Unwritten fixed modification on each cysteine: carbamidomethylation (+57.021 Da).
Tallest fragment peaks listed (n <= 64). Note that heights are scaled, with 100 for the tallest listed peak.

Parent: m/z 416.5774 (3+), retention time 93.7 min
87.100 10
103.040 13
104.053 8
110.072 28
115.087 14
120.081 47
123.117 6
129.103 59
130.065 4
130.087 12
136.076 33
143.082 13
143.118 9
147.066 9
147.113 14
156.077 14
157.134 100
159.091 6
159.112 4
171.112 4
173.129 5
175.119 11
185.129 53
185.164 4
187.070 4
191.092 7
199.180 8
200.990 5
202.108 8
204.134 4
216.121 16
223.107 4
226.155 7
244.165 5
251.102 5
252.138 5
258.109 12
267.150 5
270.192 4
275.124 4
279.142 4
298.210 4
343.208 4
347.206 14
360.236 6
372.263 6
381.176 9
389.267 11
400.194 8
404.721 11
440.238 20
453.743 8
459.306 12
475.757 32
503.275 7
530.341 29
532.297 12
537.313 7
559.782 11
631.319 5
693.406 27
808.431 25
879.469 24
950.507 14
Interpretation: ALIAADYAVRGK
Confidence in the match: very strong
PTMs: none
Chemical formula: C56H94N16O16
Precursor mass error: +5.6 ppm
Intensity explained: 63%
Bonds covered: 10 of 11
Protein match: Sacsin (SACS, Q9NZJ4)
Neutral mass: 1246.710 Da
Order not fixed by the main ion series: A1-L2
Peak identities: y1 at 147.113, y2 at 204.134, y3 at 360.236, y4 at 459.306, y5 at 530.341, y6 at 693.406, y6(2+) at 347.206, y7 at 808.431, y7(2+) at 404.721, y8 at 879.469, y8(2+) at 440.238, y9 at 950.507, y9(2+) at 475.757, y10(2+) at 532.297, b2 at 185.129, b3 at 298.210, y1-H2O at 129.103, y1-NH3 at 130.087, y3-NH3 at 343.208, a2 at 157.134, internal AA-CO at 115.087, internal AA at 143.082, internal AV-CO at 143.118, internal AV at 171.112, internal AD at 187.070, internal AAD at 258.109, imm. Y at 136.076

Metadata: The sample derives from Homo sapiens. The sample: material: glioblastoma cell line cells. Peptide fragmentation: HCD.